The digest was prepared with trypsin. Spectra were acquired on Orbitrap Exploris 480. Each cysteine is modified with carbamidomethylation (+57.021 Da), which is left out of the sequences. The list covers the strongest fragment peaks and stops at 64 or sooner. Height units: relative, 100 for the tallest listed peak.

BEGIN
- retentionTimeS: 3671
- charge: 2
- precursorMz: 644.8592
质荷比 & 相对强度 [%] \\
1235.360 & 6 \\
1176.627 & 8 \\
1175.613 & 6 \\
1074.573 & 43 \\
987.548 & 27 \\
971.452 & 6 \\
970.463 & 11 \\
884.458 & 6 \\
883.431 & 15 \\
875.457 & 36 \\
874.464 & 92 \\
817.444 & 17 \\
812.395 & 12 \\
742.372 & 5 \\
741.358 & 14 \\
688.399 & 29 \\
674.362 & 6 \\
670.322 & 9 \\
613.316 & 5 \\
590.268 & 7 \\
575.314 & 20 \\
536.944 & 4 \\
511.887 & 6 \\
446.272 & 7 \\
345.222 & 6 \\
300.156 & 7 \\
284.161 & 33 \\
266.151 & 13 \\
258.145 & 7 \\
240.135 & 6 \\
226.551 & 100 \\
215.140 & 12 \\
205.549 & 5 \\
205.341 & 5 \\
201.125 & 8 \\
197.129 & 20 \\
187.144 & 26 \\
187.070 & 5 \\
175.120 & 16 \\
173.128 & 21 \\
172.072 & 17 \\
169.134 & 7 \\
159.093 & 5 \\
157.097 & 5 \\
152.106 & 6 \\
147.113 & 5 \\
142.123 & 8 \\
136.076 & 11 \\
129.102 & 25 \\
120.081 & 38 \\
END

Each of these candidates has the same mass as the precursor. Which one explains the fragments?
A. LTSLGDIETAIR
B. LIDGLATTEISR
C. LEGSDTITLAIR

The answer is A. Matches among the b and y ions: 7 for A, 2 for B and 3 for C.

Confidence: almost certain
Fragment matches: [(175.120, "y1"), (187.144, "a2"), (197.129, "b2-H2O"), (215.140, "b2"), (240.135, "internal SLG-H2O"), (258.145, "internal SLG"), (284.161, "b3-H2O"), (817.444, "y7"), (874.464, "y8"), (987.548, "y9"), (1074.573, "y10"), (1175.613, "y11")]
Probable co-eluting peptide: GNFSAAAGFGFDK [z=2] - y1 147.113, b2 172.072, y6 670.322, y7 741.358, y8 812.395, y9 883.431, y10 970.463